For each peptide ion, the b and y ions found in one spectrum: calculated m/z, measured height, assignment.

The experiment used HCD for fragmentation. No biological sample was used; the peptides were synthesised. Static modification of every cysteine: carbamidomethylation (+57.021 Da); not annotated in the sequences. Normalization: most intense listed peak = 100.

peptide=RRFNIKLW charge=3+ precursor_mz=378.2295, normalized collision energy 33
157.108,3 b2²⁺
205.097,16 y1
287.664,17 b4²⁺
318.181,3 y2
344.206,4 b5²⁺
408.254,100 b6²⁺
446.276,1 y3
460.278,2 b3
464.796,6 b7²⁺
574.321,2 b4
687.405,6 b5
815.500,4 b6

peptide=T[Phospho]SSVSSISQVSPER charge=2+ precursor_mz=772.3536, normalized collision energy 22
175.119,4 y1
269.053,7 b2
356.085,7 b3
401.214,60 y3
455.154,9 b4
488.246,100 y4
542.186,6 b5
587.315,27 y5
594.815,6 y11²⁺
629.218,3 b6
638.331,12 y12²⁺
715.373,31 y6
742.302,5 b7
802.405,93 y7
915.489,26 y8
1002.521,35 y9
1056.461,16 b10
1089.553,77 y10
1143.493,6 b11
1188.622,19 y11
1275.654,5 y12

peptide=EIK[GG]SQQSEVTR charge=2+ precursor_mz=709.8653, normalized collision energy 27
175.119,5 y1
276.167,15 y2
375.235,11 y3
458.230,3 b7²⁺
485.272,23 b3
504.278,8 y4
572.304,2 b4
588.802,74 y9²⁺
591.310,25 y5
645.344,6 y10²⁺
700.362,3 b5
719.368,25 y6
828.421,2 b6
847.427,24 y7
934.459,100 y8
1044.496,1 b8
1143.564,2 b9
1176.597,15 y9

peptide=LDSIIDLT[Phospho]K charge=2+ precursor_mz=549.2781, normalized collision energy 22
147.113,10 y1
229.118,65 b2
316.150,15 b3
429.234,23 b4
556.238,23 y4
669.322,86 y5
782.406,16 y6
869.438,100 y7
984.465,32 y8

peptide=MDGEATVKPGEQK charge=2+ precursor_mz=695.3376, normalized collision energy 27
147.113,9 y1
247.075,18 b2
275.171,27 y2
304.096,18 b3
433.139,27 b4
479.272,18 y9²⁺
504.176,9 b5
558.288,100 y5
572.304,82 y11²⁺
605.224,9 b6
629.817,36 y12²⁺
704.292,9 b7
785.452,27 y7
886.499,55 y8
957.536,45 y9
1115.504,18 b11
1143.600,9 y11